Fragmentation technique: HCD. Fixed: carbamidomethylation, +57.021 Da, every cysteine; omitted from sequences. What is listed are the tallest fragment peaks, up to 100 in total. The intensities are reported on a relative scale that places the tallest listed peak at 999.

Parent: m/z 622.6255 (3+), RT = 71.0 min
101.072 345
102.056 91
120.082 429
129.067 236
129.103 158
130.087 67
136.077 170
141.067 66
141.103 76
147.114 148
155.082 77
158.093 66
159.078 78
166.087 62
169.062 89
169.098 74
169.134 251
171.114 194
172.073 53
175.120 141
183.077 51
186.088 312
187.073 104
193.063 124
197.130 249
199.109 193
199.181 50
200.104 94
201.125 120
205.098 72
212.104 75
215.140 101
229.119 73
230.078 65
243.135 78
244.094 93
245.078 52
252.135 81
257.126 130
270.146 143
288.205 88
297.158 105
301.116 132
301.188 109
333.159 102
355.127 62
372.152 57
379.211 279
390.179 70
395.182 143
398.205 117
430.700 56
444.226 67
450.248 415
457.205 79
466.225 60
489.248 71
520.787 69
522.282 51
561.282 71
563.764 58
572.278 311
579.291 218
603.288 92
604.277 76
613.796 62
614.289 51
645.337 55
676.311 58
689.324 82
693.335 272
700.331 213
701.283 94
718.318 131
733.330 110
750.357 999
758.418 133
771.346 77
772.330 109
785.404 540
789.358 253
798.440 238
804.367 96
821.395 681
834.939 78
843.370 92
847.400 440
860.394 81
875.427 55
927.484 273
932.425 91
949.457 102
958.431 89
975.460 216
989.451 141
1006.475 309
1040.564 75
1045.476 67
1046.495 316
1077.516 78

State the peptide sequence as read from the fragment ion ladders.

The neutral mass is 1864.855 Da for the 3+ precursor at m/z 622.6255.

y ions, from the C-terminus, starting at water plus a proton (19.018):
y1 166.087: +147.069 = F
y3 379.211: +213.124 = a gap (could be G + R, or N + V, in either order)
y4 450.248: +71.037 = A
y5 579.291: +129.043 = E
y6 693.335: +114.044 = N
y7 750.357: +57.022 = G
y8 821.395: +71.038 = A
y9 949.457: +128.062 = Q
y10 1006.475: +57.018 = G
y11 1077.516: +71.041 = A
MH+ - last y ion: 788.35 = a stretch that the mass alone does not identify

b ions, from the N-terminus, starting at a proton (1.007):
b2 205.098: +204.091 = a gap (could be F + G, in either order)
b3 333.159: +128.061 = Q
b4 390.179: +57.020 = G
b5 489.248: +99.069 = V
b6 604.277: +115.029 = D
b7 718.318: +114.041 = N
b8 789.358: +71.040 = A
b9 860.394: +71.036 = A
b11 1045.476: +185.082 = a gap (could be A + N, or G + Q, in either order)

Reading, N- to C-terminus: {204.091}QGVDNAAGQAGNEA{213.124}F (unresolved stretches are given as masses).

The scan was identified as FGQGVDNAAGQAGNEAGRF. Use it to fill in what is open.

FG accounts for the 204.091 gap (calc. 204.090).
GR accounts for the 213.124 gap (calc. 213.123).
The peptide's calculated mass is 1864.845 Da.

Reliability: 0.99
Fragment ions:
y1	166.09
y3	379.21
y4	450.25
y5	579.29
y6	693.34
y7	750.36
y8	821.40
y9	949.46
y10	1006.48
y11	1077.52
b2	205.10
b3	333.16
b4	390.18
b5	489.25
b6	604.28
b7	718.32
b8	789.36
b9	860.39
b11	1045.48
y5-H2O	561.28
y6-NH3	676.31
y7-NH3	733.33
y8-NH3	804.37
y9-NH3	932.43
y9-H2O++	466.23
y10-NH3	989.45
b8-H2O	771.35
b8-NH3	772.33
b9-NH3	843.37
int. AAG	200.10
int. NAA	257.13
int. DNA	301.12
int. DNAA	372.15
imm(Q)	101.07
imm(E)	102.06
imm(F)	120.08